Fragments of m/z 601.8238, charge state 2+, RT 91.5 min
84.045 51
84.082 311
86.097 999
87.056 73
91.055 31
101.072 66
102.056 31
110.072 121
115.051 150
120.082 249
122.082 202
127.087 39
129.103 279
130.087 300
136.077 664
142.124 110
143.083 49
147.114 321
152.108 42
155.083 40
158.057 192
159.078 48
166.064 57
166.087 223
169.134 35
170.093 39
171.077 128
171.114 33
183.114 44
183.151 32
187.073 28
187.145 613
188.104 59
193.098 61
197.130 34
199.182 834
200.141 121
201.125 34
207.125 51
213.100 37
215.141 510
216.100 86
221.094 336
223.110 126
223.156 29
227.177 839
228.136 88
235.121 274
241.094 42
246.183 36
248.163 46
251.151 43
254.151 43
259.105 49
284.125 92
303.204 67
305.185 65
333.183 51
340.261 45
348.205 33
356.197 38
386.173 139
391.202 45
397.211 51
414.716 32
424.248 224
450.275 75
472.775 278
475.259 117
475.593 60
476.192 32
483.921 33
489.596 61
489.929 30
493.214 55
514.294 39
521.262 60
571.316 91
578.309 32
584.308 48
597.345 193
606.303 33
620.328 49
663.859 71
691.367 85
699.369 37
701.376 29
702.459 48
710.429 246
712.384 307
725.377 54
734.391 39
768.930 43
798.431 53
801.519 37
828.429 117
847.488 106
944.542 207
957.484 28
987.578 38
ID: [+43.0058]-NTPHIFFGVK
Estimated confidence: probable
Chemical formula: C57H83N15O14 | Calculated mass: 1201.6244 Da | Mass error: +7.2 ppm | Bonds covered: 9 of 9 | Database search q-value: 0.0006 | Precursor neutral mass: 1201.633 Da | Stretches of unproven order: none
Explained peaks: 84.082 [K-NH3 immonium], 86.097 [L/I immonium], 87.056 [N immonium], 110.072 [H immonium], 120.082 [F immonium], 129.103 [y1-H2O], 130.087 [y1-NH3], 147.114 [y1], 158.057 [b1], 241.094 [b2-H2O], 246.183 [y2], 259.105 [b2], 303.204 [y3], 348.205 [PHI internal], 424.248 [y7(2+)], 450.275 [y4], 472.775 [y8(2+)], 476.192 [b4-NH3], 493.214 [b4], 514.294 [y9-H2O(2+)], 578.309 [a5], 597.345 [y5], 606.303 [b5], 699.369 [PHIFFG internal], 710.429 [y6], 847.488 [y7], 944.542 [y8]

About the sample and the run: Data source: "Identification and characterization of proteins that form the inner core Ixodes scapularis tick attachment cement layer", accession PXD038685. Organisms in this study: Ixodes scapularis and Oryctolagus cuniculus. The sample: extract: urea protein extract, trypsin digest. For digestion, trypsin was used. Recorded on Q Exactive HF.